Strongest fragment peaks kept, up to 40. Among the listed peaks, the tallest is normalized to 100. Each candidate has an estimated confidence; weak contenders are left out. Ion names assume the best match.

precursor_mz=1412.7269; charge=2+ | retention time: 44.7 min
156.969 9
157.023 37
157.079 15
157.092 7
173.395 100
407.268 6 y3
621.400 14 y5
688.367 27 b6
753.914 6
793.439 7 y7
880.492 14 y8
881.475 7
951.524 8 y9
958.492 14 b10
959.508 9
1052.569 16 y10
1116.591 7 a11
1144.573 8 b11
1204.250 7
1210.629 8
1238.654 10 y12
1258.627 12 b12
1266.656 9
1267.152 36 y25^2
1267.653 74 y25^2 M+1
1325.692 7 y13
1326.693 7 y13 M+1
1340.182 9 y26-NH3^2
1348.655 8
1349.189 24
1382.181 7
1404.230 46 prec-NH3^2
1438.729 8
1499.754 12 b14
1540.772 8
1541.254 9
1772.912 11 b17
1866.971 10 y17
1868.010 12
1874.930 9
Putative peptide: KYPALDGGGVWNQLSSVTASGDTIIFK (99%)
Mods: none | Calculated mass: 2823.4443 Da | Explained intensity: 54% | Protein's organism: Ferrimicrobium acidiphilum

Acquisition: Sample: Ferrimicrobium acidiphilum DSM 19497. Sample details: run type: fraction series; strain: DSM 19497; material: cells; fraction: basic reverse phase fraction 03. The proteins were cleaved with trypsin. Run on Orbitrap Fusion, fragmented with HCD.